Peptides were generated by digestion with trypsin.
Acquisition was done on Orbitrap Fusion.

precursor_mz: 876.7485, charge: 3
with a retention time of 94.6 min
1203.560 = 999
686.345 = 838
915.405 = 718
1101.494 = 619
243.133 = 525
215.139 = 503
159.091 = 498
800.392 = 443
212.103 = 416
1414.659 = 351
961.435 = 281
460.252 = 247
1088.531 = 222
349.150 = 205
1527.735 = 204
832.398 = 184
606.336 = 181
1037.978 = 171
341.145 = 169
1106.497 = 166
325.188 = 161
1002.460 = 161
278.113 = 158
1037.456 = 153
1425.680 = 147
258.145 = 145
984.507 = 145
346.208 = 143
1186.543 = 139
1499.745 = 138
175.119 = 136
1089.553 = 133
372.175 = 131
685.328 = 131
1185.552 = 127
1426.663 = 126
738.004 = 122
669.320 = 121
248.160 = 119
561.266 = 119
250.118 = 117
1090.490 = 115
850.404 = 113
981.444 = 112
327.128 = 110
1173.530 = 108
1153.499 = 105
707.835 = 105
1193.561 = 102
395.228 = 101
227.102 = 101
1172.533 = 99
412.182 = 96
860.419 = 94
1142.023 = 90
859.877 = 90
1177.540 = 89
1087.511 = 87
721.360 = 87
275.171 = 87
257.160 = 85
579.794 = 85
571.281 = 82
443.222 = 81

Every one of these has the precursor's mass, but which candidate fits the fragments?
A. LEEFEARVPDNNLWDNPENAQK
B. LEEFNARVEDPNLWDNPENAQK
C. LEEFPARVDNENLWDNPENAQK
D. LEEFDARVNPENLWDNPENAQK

B.

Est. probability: 99%
Fragment matches:
imm W	159.091
PN internal	212.103
a2	215.139
PE internal	227.102
b2	243.133
y2-H2O	257.160
y2-NH3	258.145
y2	275.171
PNL internal	325.188
DPN internal	327.128
NPE internal	341.145
y3	346.208
b3	372.175
PENA internal	412.182
y4-NH3	443.222
y4	460.252
y5-H2O	571.281
y6-NH3	669.320
y6	686.345
b12 2+	707.835
y7	800.392
b7	860.419
y8	915.405
b9	1088.531
y9	1101.494
b19 2+	1142.023
b20 2+	1177.540
b10-H2O	1185.552
b10-NH3	1186.543
y20 2+	1193.561
b10	1203.560
b12	1414.659
y12	1425.680
a13	1499.745
b13	1527.735